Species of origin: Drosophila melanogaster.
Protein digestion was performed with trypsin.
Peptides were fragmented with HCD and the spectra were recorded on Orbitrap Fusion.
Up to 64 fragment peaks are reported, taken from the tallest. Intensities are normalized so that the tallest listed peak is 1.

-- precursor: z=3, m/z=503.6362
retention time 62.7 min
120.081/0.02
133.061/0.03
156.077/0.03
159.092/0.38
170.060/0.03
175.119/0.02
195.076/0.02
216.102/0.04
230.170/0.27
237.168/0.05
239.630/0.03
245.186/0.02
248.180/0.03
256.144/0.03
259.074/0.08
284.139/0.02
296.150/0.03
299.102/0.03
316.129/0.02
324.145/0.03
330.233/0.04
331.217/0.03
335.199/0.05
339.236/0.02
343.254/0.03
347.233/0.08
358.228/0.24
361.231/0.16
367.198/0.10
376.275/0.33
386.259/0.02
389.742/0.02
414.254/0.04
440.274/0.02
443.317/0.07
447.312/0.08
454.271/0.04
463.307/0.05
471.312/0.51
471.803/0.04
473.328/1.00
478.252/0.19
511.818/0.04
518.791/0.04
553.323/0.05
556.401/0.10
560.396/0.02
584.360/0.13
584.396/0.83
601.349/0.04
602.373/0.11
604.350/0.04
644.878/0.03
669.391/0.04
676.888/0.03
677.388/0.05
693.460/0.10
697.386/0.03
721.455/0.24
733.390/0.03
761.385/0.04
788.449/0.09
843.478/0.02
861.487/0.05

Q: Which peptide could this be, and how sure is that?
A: (tmt)-QLLHWEPK(tmt)
Confidence: confident, 99%

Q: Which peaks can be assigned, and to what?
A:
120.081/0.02 none
133.061/0.03 none
156.077/0.03 none
159.092/0.38 immonium W
170.060/0.03 none
175.119/0.02 none
195.076/0.02 none
216.102/0.04 none
230.170/0.27 whole tag
237.168/0.05 y2++
239.630/0.03 none
245.186/0.02 none
248.180/0.03 none
256.144/0.03 none
259.074/0.08 none
284.139/0.02 none
296.150/0.03 internal-HW-CO
299.102/0.03 none
316.129/0.02 internal-WE
324.145/0.03 internal-HW
330.233/0.04 a1+
331.217/0.03 none
335.199/0.05 none
339.236/0.02 none
343.254/0.03 none
347.233/0.08 none
358.228/0.24 b1+
361.231/0.16 b4++
367.198/0.10 none
376.275/0.33 y1+
386.259/0.02 none
389.742/0.02 none
414.254/0.04 none
440.274/0.02 none
443.317/0.07 a2+
447.312/0.08 none
454.271/0.04 b5++
463.307/0.05 none
471.312/0.51 b2+
471.803/0.04 none
473.328/1.00 y2+
478.252/0.19 none
511.818/0.04 none
518.791/0.04 b6++
553.323/0.05 none
556.401/0.10 a3+
560.396/0.02 none
584.360/0.13 y3-H2O+
584.396/0.83 b3+
601.349/0.04 none
602.373/0.11 y3+
604.350/0.04 none
644.878/0.03 none
669.391/0.04 none
676.888/0.03 none
677.388/0.05 none
693.460/0.10 a4+
697.386/0.03 none
721.455/0.24 b4+
733.390/0.03 none
761.385/0.04 none
788.449/0.09 y4+
843.478/0.02 none
861.487/0.05 none

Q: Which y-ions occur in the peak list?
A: y1, y2, y3 and y4.

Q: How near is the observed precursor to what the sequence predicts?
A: Taking 503.6378 as the calculated m/z, the error equals -3.2 ppm.

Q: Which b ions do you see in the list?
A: b1, b2, b3, b4, b5 and b6.